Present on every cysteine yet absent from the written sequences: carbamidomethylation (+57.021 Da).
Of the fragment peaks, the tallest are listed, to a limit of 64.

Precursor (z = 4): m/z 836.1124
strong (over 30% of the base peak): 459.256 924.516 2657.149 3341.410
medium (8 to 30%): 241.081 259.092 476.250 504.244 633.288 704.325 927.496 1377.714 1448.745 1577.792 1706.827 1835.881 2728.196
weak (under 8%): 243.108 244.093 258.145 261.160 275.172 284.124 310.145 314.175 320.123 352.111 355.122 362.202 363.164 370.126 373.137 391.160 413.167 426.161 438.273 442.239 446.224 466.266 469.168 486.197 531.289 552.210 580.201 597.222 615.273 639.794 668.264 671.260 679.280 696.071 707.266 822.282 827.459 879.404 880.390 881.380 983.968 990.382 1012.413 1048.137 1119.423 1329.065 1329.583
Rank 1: AEGNNQAPGEEEEEEEEATNTHPPASLPSQK with a sodium ion in place of a proton (+21.982 Da) (unlocalised) (prob. 0.90)
From protein: Chromogranin-A (CHGA, P10645) | Location: 163-193 | Precursor neutral mass: 3340.420 Da
Assigned peaks: int. EE-H2O (241.081), int. NQ (243.108), y2-NH3+ (258.145), int. EE (259.092), y2+ (275.172), b4-NH3+ (355.122), y3+ (362.202), y4+ (459.256), int. PPASL (466.266), b5-NH3+ (469.168), b5+ (486.197), y10++ (531.289), b6-NH3+ (597.222), b7-NH3+ (668.264), y8+ (827.459), y9+ (924.516), b10+ (990.382), b11+ (1119.423), y24++ (1329.065), y13+ (1377.714), y14+ (1448.745), y15+ (1577.792), y16+ (1706.827), y17+ (1835.881), y24+ (2657.149), y25+ (2728.196), precursor+ (3341.410)

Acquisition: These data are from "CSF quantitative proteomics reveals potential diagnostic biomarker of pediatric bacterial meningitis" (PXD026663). The analysed material came from Homo sapiens. Label-free proteomics of cerebrospinal fluid from children with bacterial meningitis, viral meningitis and non-infected hospital controls. The aim is to find proteins that distinguish bacterial meningitis from the other groups as diagnostic biomarkers. Sample conditions: material: cerebrospinal fluid. The digest was prepared with trypsin. The data come from Q Exactive. The peak lists were processed by MaxQuant, which moves fragments of known charge to their 1+ m/z.